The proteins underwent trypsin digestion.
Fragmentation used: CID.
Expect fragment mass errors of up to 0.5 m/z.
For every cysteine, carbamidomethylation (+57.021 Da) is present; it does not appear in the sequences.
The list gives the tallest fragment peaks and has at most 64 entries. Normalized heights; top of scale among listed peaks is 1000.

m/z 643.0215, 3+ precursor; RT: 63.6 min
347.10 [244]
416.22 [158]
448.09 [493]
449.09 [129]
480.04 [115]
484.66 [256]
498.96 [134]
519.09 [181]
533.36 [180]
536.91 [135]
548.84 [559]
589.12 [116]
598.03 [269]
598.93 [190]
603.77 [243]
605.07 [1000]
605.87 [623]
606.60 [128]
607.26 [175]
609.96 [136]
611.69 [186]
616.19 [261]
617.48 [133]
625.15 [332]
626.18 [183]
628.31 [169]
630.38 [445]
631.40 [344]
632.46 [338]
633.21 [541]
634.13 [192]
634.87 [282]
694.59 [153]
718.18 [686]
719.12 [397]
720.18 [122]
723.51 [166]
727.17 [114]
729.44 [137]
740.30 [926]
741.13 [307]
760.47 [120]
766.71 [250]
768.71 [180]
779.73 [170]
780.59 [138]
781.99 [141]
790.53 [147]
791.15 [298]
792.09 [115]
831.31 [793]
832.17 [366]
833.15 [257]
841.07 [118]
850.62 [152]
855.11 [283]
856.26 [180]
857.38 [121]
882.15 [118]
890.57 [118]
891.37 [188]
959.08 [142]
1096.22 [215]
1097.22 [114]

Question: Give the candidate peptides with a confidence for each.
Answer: VQQLEQELQIAQATVTK [99%]

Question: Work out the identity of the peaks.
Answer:
| m/z | ion |
|---|---|
| 347.10 | y3+ |
| 416.22 | y8++ |
| 448.09 | y4+ |
| 449.09 | y4+ M+1 |
| 480.04 | y9++ |
| 484.66 | b8++ |
| 519.09 | y5+ |
| 536.91 | y10++ |
| 548.84 | b9++ |
| 598.03 | b5+ |
| 605.07 | b10++ |
| 718.18 | y7+ |
| 719.12 | y7+ M+1 |
| 740.30 | b13++ |
| 831.31 | y8+ |
| 832.17 | y8+ M+1 |
| 850.62 | y15++ |
| 855.11 | b7+ |
| 856.26 | b7+ M+1 |